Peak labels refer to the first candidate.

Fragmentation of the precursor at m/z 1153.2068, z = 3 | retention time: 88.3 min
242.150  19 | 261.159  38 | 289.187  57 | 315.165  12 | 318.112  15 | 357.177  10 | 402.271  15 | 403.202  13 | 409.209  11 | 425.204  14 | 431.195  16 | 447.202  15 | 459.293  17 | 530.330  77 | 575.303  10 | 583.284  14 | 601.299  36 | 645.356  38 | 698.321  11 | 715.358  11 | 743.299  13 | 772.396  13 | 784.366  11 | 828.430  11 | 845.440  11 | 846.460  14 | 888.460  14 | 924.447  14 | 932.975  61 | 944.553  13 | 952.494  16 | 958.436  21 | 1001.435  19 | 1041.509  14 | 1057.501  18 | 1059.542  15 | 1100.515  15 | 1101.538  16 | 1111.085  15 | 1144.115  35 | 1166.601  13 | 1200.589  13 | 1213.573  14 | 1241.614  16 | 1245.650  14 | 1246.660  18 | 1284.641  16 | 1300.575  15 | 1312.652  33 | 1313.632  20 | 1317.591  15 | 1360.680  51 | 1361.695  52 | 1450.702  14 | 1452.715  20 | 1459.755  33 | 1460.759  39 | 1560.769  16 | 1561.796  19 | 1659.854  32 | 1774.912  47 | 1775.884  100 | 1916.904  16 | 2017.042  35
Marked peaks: none
Interpretation: unassigned
Measured neutral mass: 3456.599 Da

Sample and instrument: Biological source: Dreissena polymorpha. The study looks for immune proteins of the zebra mussel Dreissena polymorpha by exposing pooled hemolymph ex vivo for 4 h to the protozoan Cryptosporidium parvum or to RNA poly I:C (a virus mimic), against unexposed controls. Hemocytes and plasma were analysed separately by label-free shotgun proteomics, with five replicates per condition and compartment. Cleaved with trypsin. The mass spectrometer used for acquisition was Q Exactive HF.